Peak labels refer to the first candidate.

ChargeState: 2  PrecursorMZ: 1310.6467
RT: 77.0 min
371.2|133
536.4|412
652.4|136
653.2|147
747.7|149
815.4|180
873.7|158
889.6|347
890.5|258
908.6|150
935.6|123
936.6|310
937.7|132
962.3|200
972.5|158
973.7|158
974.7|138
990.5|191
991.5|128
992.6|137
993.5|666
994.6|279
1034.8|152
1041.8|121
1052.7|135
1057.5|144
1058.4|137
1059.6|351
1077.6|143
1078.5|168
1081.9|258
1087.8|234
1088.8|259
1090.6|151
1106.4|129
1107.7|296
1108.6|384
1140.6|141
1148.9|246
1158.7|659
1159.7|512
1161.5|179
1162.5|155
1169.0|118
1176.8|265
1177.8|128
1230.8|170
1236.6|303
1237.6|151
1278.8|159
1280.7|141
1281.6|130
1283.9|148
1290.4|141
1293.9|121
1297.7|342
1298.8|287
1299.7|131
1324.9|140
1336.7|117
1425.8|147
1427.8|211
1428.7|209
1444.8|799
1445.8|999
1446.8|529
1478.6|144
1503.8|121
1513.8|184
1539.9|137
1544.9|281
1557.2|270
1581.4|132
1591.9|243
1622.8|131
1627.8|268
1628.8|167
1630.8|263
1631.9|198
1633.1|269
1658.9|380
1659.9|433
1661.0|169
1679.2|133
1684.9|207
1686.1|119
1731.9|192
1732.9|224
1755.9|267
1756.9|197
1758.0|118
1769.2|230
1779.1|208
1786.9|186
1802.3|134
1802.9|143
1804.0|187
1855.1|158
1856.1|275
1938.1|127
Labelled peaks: y10 993.5; y10 M+1 994.6; b10 1059.6; y12 1236.6; y12 M+1 1237.6; b14 1513.8; y15-NH3 1544.9; b15 1627.8; b15 M+1 1628.8; y16 1658.9; y16 M+1 1659.9; y17 1758.0; y18 1855.1
Call: AIDGFDFPVPLLVENTAGGENAM(ox)AR [high]
Modified residues: oxidation on M23
Molecular formula: C115H178N30O38S
Calculated monoisotopic mass: 2619.2639 Da
Mass error: +5.7 ppm
Share of listed intensity explained: 17%
Cleavages seen: 7 of 24
Neutral mass: 2619.279 Da
Order not shown by the fragments: A1-F7, L11-V13, T16-R25

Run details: The sample was obtained from Cutibacterium granulosum DSM 20700. The protease used was trypsin. The measurements used Orbitrap Fusion Lumos as the mass spectrometer and CID for fragmentation. Low-resolution MS/MS; allow 0.5 m/z on fragment masses.